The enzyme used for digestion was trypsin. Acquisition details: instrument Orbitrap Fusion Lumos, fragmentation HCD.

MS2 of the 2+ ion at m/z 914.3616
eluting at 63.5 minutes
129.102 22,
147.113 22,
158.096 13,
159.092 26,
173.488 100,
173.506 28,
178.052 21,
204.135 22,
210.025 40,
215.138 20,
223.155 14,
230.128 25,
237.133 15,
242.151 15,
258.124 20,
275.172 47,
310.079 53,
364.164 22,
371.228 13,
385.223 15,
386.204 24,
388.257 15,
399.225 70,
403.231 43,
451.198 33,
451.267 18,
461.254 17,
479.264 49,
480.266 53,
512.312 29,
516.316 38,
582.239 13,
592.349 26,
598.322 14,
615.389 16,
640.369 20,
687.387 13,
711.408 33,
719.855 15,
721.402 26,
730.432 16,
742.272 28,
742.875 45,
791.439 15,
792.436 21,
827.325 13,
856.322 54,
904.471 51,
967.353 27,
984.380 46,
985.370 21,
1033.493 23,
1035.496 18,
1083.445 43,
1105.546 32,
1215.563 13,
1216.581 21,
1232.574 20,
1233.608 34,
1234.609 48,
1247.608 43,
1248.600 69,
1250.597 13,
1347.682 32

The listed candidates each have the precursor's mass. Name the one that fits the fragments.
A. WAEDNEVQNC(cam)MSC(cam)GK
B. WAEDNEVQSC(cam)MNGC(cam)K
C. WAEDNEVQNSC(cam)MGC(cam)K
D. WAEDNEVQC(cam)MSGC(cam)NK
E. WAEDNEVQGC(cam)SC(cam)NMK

Answer: A (WAEDNEVQNC(cam)MSC(cam)GK).

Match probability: 99%
Ion assignments:
ion	m/z
y1-H2O	129.102
y1	147.113
immonium W	159.092
y2	204.135
a2	230.128
b2	258.124
y3	364.164
y4	451.198
y5	582.239
y6	742.272
b7-NH3	827.325
y7	856.322
y8-NH3	967.353
y8	984.380
y9	1083.445